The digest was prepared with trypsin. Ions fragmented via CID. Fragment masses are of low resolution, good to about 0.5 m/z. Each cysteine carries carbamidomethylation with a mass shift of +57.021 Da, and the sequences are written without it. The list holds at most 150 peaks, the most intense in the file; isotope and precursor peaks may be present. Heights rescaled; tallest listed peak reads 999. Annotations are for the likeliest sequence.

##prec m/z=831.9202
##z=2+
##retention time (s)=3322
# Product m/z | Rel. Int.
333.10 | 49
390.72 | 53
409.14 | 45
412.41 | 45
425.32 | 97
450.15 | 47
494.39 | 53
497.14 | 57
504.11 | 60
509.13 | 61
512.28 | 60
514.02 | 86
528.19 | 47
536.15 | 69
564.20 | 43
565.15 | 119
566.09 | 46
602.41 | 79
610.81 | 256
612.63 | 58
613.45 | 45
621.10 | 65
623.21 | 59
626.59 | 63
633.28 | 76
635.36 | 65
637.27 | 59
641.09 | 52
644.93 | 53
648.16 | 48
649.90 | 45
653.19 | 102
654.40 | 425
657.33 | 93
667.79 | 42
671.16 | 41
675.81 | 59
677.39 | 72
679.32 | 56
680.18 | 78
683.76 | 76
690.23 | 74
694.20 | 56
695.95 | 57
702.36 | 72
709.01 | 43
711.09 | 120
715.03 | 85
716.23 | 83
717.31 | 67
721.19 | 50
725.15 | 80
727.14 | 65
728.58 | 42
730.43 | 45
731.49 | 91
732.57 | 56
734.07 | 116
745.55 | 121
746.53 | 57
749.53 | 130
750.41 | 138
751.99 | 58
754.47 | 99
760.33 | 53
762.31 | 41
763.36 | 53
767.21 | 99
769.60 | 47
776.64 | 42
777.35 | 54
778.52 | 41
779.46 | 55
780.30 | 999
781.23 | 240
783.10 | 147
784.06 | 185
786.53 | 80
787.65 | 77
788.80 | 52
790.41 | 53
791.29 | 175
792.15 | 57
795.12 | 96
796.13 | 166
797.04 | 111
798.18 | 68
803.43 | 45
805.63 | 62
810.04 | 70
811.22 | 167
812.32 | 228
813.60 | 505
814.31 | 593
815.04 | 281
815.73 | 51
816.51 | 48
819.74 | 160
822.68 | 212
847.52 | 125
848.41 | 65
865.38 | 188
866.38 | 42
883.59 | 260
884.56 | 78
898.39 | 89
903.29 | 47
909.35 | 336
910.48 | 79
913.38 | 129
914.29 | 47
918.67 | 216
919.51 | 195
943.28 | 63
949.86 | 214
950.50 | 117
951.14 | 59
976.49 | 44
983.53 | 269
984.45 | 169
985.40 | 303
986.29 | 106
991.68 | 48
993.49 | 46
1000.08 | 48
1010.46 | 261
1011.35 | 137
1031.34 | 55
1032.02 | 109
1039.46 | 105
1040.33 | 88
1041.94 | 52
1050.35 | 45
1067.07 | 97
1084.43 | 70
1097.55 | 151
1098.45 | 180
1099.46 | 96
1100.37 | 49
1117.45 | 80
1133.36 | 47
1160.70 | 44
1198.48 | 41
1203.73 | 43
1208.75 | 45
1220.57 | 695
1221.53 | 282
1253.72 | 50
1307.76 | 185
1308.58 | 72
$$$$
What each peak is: 780.30: y7 | 1220.57: y11 | 654.40: y12 2+ | 909.35: y8 | 1221.53: y11 isotope | 1010.46: y9 | 883.59: b8 | 610.81: y11 2+ | 781.23: y7 isotope | 865.38: b8-H2O | 1307.76: y12 | 1011.35: y9 isotope | 711.09: y13 2+ | 653.19: b6 | 754.47: b7 | 425.32: y3 or b4-H2O | 910.48: y8 isotope | 884.56: b8 isotope | 1308.58: y12 isotope | 635.36: b6-H2O | 763.36: y7-NH3 | 866.38: b8-H2O isotope | 762.31: y7-H2O
Top hit: ELLSPLTEPGNSYSR, 99%
PTMs: none
Molecular formula: C72H115N19O26
Monoisotopic mass: 1661.8261 Da
Error: -0.1 ppm
Explained intensity: 30%
Backbone bonds with an ion: 6 of 14
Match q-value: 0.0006
Measured neutral mass: 1661.826 Da